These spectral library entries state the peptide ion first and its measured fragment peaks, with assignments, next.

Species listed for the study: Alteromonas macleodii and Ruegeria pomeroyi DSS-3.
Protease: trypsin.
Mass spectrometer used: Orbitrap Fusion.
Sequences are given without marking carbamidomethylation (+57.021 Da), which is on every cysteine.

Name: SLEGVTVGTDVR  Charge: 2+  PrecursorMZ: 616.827
173.128 / 999 a2
747.398 / 865 y7
274.187 / 837 y2
201.123 / 491 b2
547.283 / 470 y5
903.487 / 464 y9
1032.530 / 334 y10
646.350 / 258 y6
369.176 / 152 b4-H2O
387.186 / 143 b4
175.119 / 135 y1
846.466 / 112 y8
240.134 / 109 int. GVT-H2O
187.071 / 105 int. EG
351.165 / 85
458.260 / 77 a5
330.166 / 64 b3
1014.519 / 64 y10-H2O
258.144 / 63 int. GVT
255.170 / 52
517.259 / 50
243.133 / 49 int. LE
286.139 / 46 int. EGV
227.175 / 46
312.155 / 46 b3-H2O
468.245 / 46 b5-H2O
440.250 / 40
490.262 / 40 y4
355.161 / 38
373.170 / 37 int. VGTD
569.291 / 34 b6-H2O
169.060 / 33 int. EG-H2O
384.213 / 33
257.161 / 30 y2-NH3
703.374 / 30
300.155 / 30 int. LEG
274.103 / 30 int. GTD
486.255 / 30 b5
328.149 / 30
268.129 / 29 int. EGV-H2O
203.102 / 29
729.387 / 28 y7-H2O
337.150 / 28
422.239 / 27
441.234 / 27
183.112 / 27 b2-H2O
389.214 / 26 y3
530.257 / 25 y5-NH3
256.092 / 25 int. GTD-H2O
551.280 / 24
341.181 / 23
450.234 / 22
529.271 / 21 y5-H2O
215.139 / 21 int. LE-CO
423.223 / 21
730.380 / 21
158.092 / 21 y1-NH3
885.479 / 21 y9-H2O
339.202 / 21
155.118 / 20
372.188 / 19 y3-NH3
354.205 / 18
630.344 / 17
305.182 / 17
Estimated confidence: 99%

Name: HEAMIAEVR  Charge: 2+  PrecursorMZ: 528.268
789.427 / 999 y7
918.469 / 719 y8
267.108 / 632 b2
274.187 / 484 y2
239.114 / 450 a2
175.119 / 309 y1
249.098 / 258 b2-H2O
714.377 / 227
718.390 / 225 y6
320.135 / 224 b3-H2O
406.219 / 172
219.116 / 156
221.103 / 155
811.429 / 138
173.092 / 137 int. EA-CO
587.352 / 126 y5
338.145 / 123 b3
474.268 / 122 y4
194.092 / 110
257.160 / 93 y2-NH3
809.365 / 90
201.087 / 89 int. EA
991.543 / 89
246.156 / 84
469.186 / 79 b4
155.118 / 76
882.449 / 73
357.691 / 72
158.092 / 69 y1-NH3
176.082 / 65
680.323 / 59
316.169 / 56 int. AMI
446.214 / 56
332.126 / 54 int. EAM
510.255 / 54
596.325 / 52
900.462 / 52 y8-H2O
222.087 / 50
480.245 / 46
488.286 / 46
653.295 / 45
791.458 / 45
612.349 / 44
482.262 / 44
207.113 / 43
457.240 / 43 y4-NH3
411.223 / 43
782.347 / 42 b7
617.326 / 42
582.267 / 41 b5
516.252 / 40
186.123 / 38
781.402 / 38
310.177 / 36
667.357 / 36
753.414 / 36
250.079 / 35
652.376 / 35
368.192 / 35
609.286 / 33
247.110 / 32
204.076 / 32
387.203 / 32 int. AMIA
215.139 / 31
Estimated confidence: 99%

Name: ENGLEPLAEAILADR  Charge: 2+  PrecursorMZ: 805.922
1068.604 / 999 y10
175.119 / 273 y1
1197.649 / 240 y11
283.103 / 214 b3-H2O
301.114 / 205 b3
858.466 / 191 y8
226.082 / 165 b2-H2O
351.166 / 153
658.395 / 144 y6
368.192 / 128
787.434 / 119 y7
675.341 / 114
396.186 / 111 b4-H2O
183.149 / 110 int. PL-CO
576.275 / 100
201.087 / 100 int. AE
243.134 / 97 int. LE
159.091 / 93
350.182 / 91
474.267 / 88 y4
369.177 / 86
534.804 / 79 y10 2+
244.092 / 79 b2
171.112 / 75 int. GL
361.182 / 75 y3
211.144 / 74 int. PL
956.527 / 72
201.123 / 64
285.155 / 63 int. NGL
1367.754 / 62 y13
676.356 / 61
386.204 / 59 a4
272.124 / 58 int. AEA
1179.634 / 53 y11-H2O
414.199 / 37 b4
185.165 / 35
231.115 / 34
173.092 / 33 int. AE-CO
228.134 / 32
824.421 / 32 b8
169.097 / 32
601.247 / 32
809.412 / 31
213.087 / 30
244.165 / 30
183.076 / 29 int. AE-H2O
525.234 / 29 b5-H2O
964.464 / 28
185.128 / 27 int. LA
240.134 / 27
972.546 / 27
255.108 / 27
988.478 / 27
1368.726 / 26
337.149 / 25
401.164 / 25
258.108 / 25
1045.519 / 25
339.166 / 24
216.098 / 23 a2
175.104 / 22
268.165 / 22
311.169 / 21
183.113 / 21
Estimated confidence: 99%

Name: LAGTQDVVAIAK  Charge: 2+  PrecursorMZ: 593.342
788.425 / 999
169.133 / 742
173.128 / 491
984.547 / 460
157.133 / 426 a2
197.128 / 392
492.778 / 391
185.128 / 333 b2
218.150 / 264 y2
887.494 / 257
715.434 / 245 y7
1001.562 / 232 y10
402.271 / 227 y4
717.387 / 222
175.119 / 180
501.339 / 163 y5
589.330 / 155
460.287 / 151
668.318 / 143 b7-NH3
843.492 / 140 y8
268.165 / 140
516.260 / 128
385.208 / 112 int. DVVA
585.272 / 108
677.360 / 106
492.280 / 105 y10-H2O 2+
331.234 / 105 y3
600.407 / 105 y6
584.274 / 97
242.150 / 94 b3
583.776 / 93
201.123 / 90 y2-NH3
1072.596 / 88 y11
347.203 / 84
826.467 / 78 y8-NH3
158.092 / 70
212.103 / 68 int. AGT-H2O
653.324 / 67
960.499 / 67
230.112 / 66 int. AGT
413.245 / 64 y8-H2O 2+
314.171 / 63 int. DVV
671.335 / 63
814.422 / 60
159.092 / 57
159.076 / 57
200.139 / 57 y2-H2O
514.299 / 51
244.093 / 51
525.266 / 51
425.202 / 51
396.224 / 50
700.362 / 50
501.232 / 50
944.539 / 50 y9
407.713 / 48
496.237 / 47
200.103 / 45
343.160 / 45 int. QDV
929.443 / 45
171.113 / 45
329.146 / 45
225.171 / 44
402.162 / 44 int. GTQD
Estimated confidence: 90%

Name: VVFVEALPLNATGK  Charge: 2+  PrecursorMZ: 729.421
700.397 / 999 y7
199.144 / 510 b2
219.149 / 378 int. VF-CO
171.149 / 374 a2
346.212 / 367 b3
1013.562 / 361 y10
247.144 / 270 int. VF
884.518 / 245 y9
813.481 / 238 y8
1112.631 / 147 y11
325.186 / 139 int. PLN
447.221 / 138 int. FVEA
490.262 / 138 y5
1259.697 / 124 y12
301.190 / 124
300.155 / 112 int. VEA
396.224 / 105 int. PLNA
376.179 / 92
546.291 / 87
305.182 / 84 y3
229.117 / 75 int. VE
683.375 / 73 y7-NH3
995.550 / 63 y10-H2O
376.220 / 59 y4
497.271 / 56 int. PLNAT
682.388 / 54 y7-H2O
211.144 / 52 int. LP
479.259 / 48
475.258 / 48 int. VFVE
204.134 / 47 y2
560.307 / 47
183.149 / 46 int. LP-CO
201.087 / 40 int. EA
201.123 / 38 int. VE-CO
445.283 / 35 b4
473.233 / 35 y5-NH3
645.358 / 34 b6
954.486 / 34
603.344 / 34 y6
314.170 / 34 int. EAL
417.292 / 31
399.223 / 29
574.323 / 29 b5
659.374 / 28
720.834 / 28
328.188 / 26
413.241 / 25 int. VEAL
572.301 / 25
288.202 / 24
350.703 / 23 y7 2+
852.440 / 23
1052.542 / 23
665.360 / 23
1170.576 / 21
461.240 / 21
709.383 / 21
537.269 / 20
554.293 / 20 int. PLNATG
796.457 / 20 y8-NH3
771.399 / 19
518.297 / 19
472.250 / 19 y5-H2O
795.471 / 18 y8-H2O
199.180 / 18
Estimated confidence: 99%

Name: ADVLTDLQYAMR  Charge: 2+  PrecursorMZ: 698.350
997.476 / 999 y8
286.139 / 655 b3
781.400 / 477 y6
896.428 / 451 y7
1110.563 / 395 y9
175.119 / 272 y1
173.128 / 235
668.318 / 219 y5
540.261 / 209 y4
187.071 / 204 b2
258.144 / 156 a3
377.197 / 150 y3
201.123 / 132 int. DL-CO
215.139 / 120 int. LT
185.165 / 112 int. VL-CO
240.133 / 100
306.160 / 95 y2
169.097 / 93
169.133 / 90
999.467 / 78
794.401 / 78
159.076 / 78 a2
187.107 / 77 int. DV-CO
197.128 / 75 int. LT-H2O
213.159 / 74 int. VL
330.165 / 73 int. LTD
723.366 / 68
242.150 / 65 int. LQ
223.107 / 63
498.342 / 59
1209.631 / 59 y10
312.155 / 58 int. LTD-H2O
553.261 / 58
1092.542 / 56 y9-H2O
171.112 / 55
546.781 / 53 y9-H2O 2+
217.082 / 52 int. TD
651.298 / 51 y5-NH3
371.228 / 50
157.133 / 50
187.144 / 49 int. LT-CO
272.170 / 47
1007.469 / 47
750.421 / 46
458.224 / 43 int. TDLQ
215.103 / 41 int. DV
158.092 / 29 y1-NH3
251.102 / 28
199.180 / 27
382.209 / 27
1201.568 / 26
857.543 / 26
270.144 / 26
185.128 / 25
288.119 / 25
369.176 / 25
1008.456 / 24
173.092 / 24
615.300 / 24 b6
229.118 / 24 int. DL
354.204 / 24
980.452 / 23 y8-NH3
483.190 / 22
357.176 / 22 int. DLQ
Estimated confidence: 99%